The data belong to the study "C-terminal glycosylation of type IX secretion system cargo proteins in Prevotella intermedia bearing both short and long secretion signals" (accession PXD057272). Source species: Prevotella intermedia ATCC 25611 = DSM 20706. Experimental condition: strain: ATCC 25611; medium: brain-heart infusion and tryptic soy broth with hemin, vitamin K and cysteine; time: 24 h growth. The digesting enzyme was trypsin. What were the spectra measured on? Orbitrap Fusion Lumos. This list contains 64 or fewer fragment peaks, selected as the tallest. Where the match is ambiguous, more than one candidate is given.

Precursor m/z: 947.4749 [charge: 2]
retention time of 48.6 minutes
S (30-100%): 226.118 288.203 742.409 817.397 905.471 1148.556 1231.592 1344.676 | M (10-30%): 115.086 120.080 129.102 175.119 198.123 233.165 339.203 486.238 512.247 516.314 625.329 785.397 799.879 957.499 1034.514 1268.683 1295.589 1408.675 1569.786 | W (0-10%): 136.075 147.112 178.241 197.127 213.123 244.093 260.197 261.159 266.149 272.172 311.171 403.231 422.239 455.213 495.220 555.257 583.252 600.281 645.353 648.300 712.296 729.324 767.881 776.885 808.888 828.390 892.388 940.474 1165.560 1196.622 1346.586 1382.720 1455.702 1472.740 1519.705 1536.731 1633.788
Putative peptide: FLPQLM(ox)NEYPELDIR
Est. probability: 0.99
Alternatives: none found
Chemical formula: C86H132N20O26S
Precursor mass error: +0.5 ppm
Intensity explained: 78%
Marked peaks: 120.08 Imm-F, 136.08 Imm-Y, 175.12 y1, 198.12 int PQ-CO, 226.12 int PQ, 233.17 a2, 244.09 int NE, 261.16 b2, 288.20 y2, 339.20 int LPQ, 403.23 y3, 455.21 int PELD, 486.24 int PQLM(ox), 516.31 y4, 600.28 int PQLM(ox)N, 645.35 y5, 648.30 y10 2+, 729.32 int PQLM(ox)NE, 742.41 y6, 785.40 y13-CH4SO 2+, 808.89 y13-NH3 2+, 817.40 y13 2+, 905.47 y7, 1034.51 y8, 1148.56 y9, 1231.59 y10-CH4SO, 1295.59 y10, 1344.68 y11-CH4SO, 1408.68 y11, 1472.74 y12-CH4SO, 1519.71 y12-NH3, 1536.73 y12, 1569.79 y13-CH4SO, 1633.79 y13